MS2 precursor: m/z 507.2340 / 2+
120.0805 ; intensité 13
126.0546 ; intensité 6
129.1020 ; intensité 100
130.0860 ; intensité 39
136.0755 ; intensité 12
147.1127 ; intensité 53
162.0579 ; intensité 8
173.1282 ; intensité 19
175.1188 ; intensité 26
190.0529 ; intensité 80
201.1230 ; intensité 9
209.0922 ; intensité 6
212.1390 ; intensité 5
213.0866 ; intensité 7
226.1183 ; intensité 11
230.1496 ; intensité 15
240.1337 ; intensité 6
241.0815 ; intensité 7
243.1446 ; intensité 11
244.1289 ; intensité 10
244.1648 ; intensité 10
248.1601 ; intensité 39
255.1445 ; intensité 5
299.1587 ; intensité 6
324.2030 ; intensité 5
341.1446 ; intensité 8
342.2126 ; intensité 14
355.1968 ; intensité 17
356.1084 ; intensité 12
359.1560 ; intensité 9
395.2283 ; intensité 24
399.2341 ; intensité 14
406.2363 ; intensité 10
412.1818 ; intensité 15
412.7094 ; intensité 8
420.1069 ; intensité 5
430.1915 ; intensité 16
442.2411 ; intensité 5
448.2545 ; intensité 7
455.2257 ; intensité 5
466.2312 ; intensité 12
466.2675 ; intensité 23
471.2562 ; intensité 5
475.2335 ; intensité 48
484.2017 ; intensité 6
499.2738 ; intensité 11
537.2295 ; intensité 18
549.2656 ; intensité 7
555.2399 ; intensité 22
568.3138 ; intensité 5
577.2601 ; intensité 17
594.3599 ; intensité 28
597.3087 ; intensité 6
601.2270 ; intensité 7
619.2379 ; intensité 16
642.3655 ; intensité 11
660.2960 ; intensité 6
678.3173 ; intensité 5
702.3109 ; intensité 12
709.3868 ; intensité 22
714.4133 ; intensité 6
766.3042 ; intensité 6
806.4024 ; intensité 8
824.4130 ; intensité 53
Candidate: [Acetyl]-M[Oxidation]DDKAFTK (firm, 99%)
Modified residues: acetylation on the N-terminus and oxidation on M1
Formula: C43H68N10O16S
Calculated monoisotopic mass: 1012.4535 Da
Explained intensity: 69%
Organism: Homo sapiens
Precursor neutral mass: 1012.453 Da
Residues the ladder does not order: none
Interpreted peaks:
ion	m/z
y1	147.1127
y2	248.1601
y3	395.2283
y4	466.2675
y5	594.3599
y6	709.3868
y6²⁺	355.1968
y7	824.4130
y7²⁺	412.7094
b1	190.0529
b3	420.1069
b5	619.2379
b6	766.3042
y1-H2O	129.1020
y1-NH3	130.0860
y2-H2O	230.1496
y4-H2O	448.2545
y7-H2O	806.4024
b2-CH4SO	241.0815
b3-CH4SO	356.1084
b4-CH4SO	484.2017
b5-CH4SO	555.2399
b5-H2O	601.2270
b6-CH4SO	702.3109
a1	162.0579
parent-CH4SO²⁺	475.2335
DK internal	244.1289
DDK internal	359.1560
DDKA internal	430.1915
immonium F	120.0805

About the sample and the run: Source organism: Homo sapiens. The sample: clinical group: histologically normal; time: fetal; material: gut; extract: basic reversed-phase peptide fractionation; method: basic reversed-phase fractionation, LTQ Orbitrap Elite; fraction: 19. Digestion: trypsin. Fragmented by HCD.